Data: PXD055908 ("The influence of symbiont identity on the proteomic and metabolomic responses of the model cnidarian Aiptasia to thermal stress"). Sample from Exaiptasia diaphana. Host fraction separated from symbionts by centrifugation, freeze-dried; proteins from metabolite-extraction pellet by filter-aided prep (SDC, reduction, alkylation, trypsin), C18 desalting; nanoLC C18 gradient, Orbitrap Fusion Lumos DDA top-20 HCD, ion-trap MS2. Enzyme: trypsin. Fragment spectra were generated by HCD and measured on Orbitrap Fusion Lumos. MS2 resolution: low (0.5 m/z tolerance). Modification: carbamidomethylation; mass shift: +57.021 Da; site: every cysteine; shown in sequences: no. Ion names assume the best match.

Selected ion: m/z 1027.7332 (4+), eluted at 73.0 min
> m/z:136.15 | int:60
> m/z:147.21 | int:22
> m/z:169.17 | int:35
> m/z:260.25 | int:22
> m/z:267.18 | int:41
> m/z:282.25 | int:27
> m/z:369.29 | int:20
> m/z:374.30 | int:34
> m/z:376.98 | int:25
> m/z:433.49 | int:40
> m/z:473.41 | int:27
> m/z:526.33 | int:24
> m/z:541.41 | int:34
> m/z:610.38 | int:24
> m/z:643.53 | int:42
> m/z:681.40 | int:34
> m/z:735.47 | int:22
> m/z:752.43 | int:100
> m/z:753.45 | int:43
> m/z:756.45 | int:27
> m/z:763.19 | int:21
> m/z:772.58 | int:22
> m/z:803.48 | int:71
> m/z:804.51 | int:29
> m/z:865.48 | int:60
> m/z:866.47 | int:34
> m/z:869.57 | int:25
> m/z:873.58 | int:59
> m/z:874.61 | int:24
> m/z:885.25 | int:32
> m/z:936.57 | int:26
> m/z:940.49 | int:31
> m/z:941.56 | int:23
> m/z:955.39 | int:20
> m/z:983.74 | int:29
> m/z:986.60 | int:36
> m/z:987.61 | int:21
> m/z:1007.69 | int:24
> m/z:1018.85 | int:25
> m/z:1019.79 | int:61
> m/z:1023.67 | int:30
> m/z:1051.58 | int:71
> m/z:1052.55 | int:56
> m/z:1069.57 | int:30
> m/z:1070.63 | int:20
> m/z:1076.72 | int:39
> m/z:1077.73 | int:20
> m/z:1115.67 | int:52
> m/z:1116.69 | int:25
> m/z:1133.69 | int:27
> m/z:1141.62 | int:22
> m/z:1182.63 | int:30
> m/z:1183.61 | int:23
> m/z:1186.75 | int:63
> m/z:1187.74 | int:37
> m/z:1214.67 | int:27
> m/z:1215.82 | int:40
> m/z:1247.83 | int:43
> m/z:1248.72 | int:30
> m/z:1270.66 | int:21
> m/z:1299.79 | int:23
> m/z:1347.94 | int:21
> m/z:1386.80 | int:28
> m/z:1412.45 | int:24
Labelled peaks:
y1: 147.21
y2: 260.25
y7: 803.48
y8: 940.49
y10: 1141.62
y11: 1270.66
y17++: 983.74
y19++: 1076.72
y22++: 1247.83
y24++: 1347.94
y25++: 1412.45
b2: 267.18
b5: 610.38
b6: 681.40
b7: 752.43
b7++: 376.98
b8: 865.48
b8++: 433.49
b9: 936.57
b10: 1051.58
b10++: 526.33
b11: 1214.67
b12++: 643.53
b19++: 1007.69
b28+++: 1018.85
y4-NH3: 473.41
immonium Y: 136.15
b7 iso1: 753.45
y7 iso1: 804.51
b8 iso1: 866.47
y8 iso1: 941.56
b10 iso1: 1052.55
Best hit: HETLEAAIADYAETVNDLGEHANM[+15.9949]LIESNHPESETIK
ID confidence: 99%
Molecular formula: C174H271N47O66S
Share of listed intensity explained: 54%
Backbone bonds with an ion: 21 of 36
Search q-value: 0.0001